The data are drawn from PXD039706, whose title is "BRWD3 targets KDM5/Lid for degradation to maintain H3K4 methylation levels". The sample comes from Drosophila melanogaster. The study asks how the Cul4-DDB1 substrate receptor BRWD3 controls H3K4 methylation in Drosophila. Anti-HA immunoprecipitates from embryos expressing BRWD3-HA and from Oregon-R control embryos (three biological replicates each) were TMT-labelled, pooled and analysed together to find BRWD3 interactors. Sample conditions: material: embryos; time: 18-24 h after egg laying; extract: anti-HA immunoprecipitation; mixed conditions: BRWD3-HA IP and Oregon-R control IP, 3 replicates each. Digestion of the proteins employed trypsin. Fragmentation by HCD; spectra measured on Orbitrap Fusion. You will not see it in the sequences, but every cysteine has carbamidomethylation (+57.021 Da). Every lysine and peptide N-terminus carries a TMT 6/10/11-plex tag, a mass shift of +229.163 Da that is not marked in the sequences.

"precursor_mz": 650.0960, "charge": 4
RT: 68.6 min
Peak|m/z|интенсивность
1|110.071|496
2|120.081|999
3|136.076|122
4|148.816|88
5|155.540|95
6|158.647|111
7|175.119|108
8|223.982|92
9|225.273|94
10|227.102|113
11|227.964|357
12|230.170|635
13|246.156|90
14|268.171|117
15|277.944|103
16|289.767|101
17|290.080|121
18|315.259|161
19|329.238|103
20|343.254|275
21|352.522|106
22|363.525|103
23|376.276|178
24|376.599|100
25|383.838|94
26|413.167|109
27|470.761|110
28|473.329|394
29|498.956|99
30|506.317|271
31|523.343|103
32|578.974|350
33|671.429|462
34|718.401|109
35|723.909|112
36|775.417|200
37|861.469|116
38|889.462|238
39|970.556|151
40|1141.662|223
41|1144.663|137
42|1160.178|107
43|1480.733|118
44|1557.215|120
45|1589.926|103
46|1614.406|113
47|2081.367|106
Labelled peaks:
  376.28 y1 +K
  473.33 y2 +P
  671.43 y4 +PT
  343.25 b1 +L
  506.32 b2 +Y
  718.40 b4 +PD
  775.42 b5 +G
  889.46 b6 +N
  315.26 a1
  861.47 a6
  227.10 PE internal
  413.17 PEGE internal
  110.07 imm. H
  120.08 imm. F
  136.08 imm. Y
  230.17 whole tag
Best candidate: LYPDGNFPEGEIVEHPTPK
ID confidence: probable, 90%
PTMs: only the fixed ones
Calculated mass: 2596.3579 Da
Error: -1.2 ppm
Explained intensity: 55%
Bond coverage: 8 of 18
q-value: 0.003
Protein's organism: Drosophila melanogaster
Observed mass: 2596.355 Da